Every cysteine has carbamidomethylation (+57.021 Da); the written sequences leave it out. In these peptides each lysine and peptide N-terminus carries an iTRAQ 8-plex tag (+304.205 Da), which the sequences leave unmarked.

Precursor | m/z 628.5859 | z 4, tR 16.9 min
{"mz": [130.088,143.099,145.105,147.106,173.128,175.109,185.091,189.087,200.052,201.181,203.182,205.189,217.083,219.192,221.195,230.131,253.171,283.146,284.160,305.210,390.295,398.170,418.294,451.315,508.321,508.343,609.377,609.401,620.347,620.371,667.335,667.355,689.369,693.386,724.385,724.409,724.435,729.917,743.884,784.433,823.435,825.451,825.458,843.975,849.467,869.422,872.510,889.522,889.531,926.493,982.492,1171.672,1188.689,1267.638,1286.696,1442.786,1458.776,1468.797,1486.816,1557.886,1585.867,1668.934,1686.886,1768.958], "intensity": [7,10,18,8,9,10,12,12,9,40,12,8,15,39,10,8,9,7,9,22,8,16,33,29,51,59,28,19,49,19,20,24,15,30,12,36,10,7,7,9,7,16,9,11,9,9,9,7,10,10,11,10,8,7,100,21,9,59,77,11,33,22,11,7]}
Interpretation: ISDIRPGQDVTVTTN(deam)TGK
ID confidence: 99%
PTMs: deamidation on N15
Theoretical neutral mass: 2510.3802 Da
Mass error: -26.1 ppm
Intensity explained: 59%
Cleavages seen: 14 of 17
Residues the ladder does not order: S2-D3, I4-R5, P6-G7
Ions assigned: internal TN(deam)-CO at 189.087 | internal TN(deam) at 217.083 | cleaved tag at 305.210 | a1 at 390.295 | internal PGQD at 398.170 | b1 at 418.294 | y1 at 451.315 | y2 at 508.343 | y3 at 609.377 | b3 at 620.347 | b10(2+) at 693.386 | y4 at 724.409 | b11(2+) at 743.884 | b12-H2O(2+) at 784.433 | y5 at 825.458 | b13(2+) at 843.975 | b5-NH3 at 872.510 | b5 at 889.531 | y6 at 926.493 | b8 at 1171.672 | b9 at 1286.696 | y11 at 1468.797 | b11 at 1486.816 | a12 at 1557.886 | b12 at 1585.867 | b13-H2O at 1668.934 | b13 at 1686.886

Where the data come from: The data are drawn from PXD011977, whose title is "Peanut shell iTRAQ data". Source species: Arachis hypogaea. Sample conditions: run type: fraction series; material: shell; extract: high-pH reversed-phase peptide fraction; itraq channels: mixed treatment conditions. Digestion: trypsin. Acquired on TripleTOF 5600.